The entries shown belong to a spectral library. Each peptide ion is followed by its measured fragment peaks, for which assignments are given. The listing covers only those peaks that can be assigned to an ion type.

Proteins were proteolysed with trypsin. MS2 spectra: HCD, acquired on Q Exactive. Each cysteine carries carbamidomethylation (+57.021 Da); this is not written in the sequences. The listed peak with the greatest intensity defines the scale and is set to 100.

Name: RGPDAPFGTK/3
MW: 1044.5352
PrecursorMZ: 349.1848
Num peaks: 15
74.0605 18 y1^2+
84.0812 20 K-NH3 immonium
88.0395 8 D immonium
112.0864 14 R-NH3 immonium
120.0807 18 F immonium
129.1017 18 y1-H2O
130.0859 8 y1-NH3
147.1123 21 y1
214.1292 11 b2
275.1541 33 y5^2+
305.1802 17 y3
426.2076 100 b4
452.2489 27 y4
497.2441 38 b5
549.3002 27 y5
Posterior probability: 0.99

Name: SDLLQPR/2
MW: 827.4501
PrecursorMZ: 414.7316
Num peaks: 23
60.0451 9 a1
70.0657 12 P immonium
84.0449 6 Q-NH3 immonium
86.0968 100 L/I immonium
88.0398 3 D immonium
101.0709 5 Q immonium
112.0869 4 R-NH3 immonium
158.0917 4 y1-NH3
175.0706 12 a2
175.1184 16 y1
199.1801 8 internal LL-CO
201.1222 5 internal DL-CO
203.0655 19 b2
227.1743 4 internal LL
229.1171 4 internal DL
255.1460 6 y2-NH3
272.1705 26 y2
288.1533 3 a3
316.1490 15 b3
383.1999 4 y3-NH3
400.2287 30 y3
513.3123 41 y4
626.3947 22 y5
Posterior probability: 0.98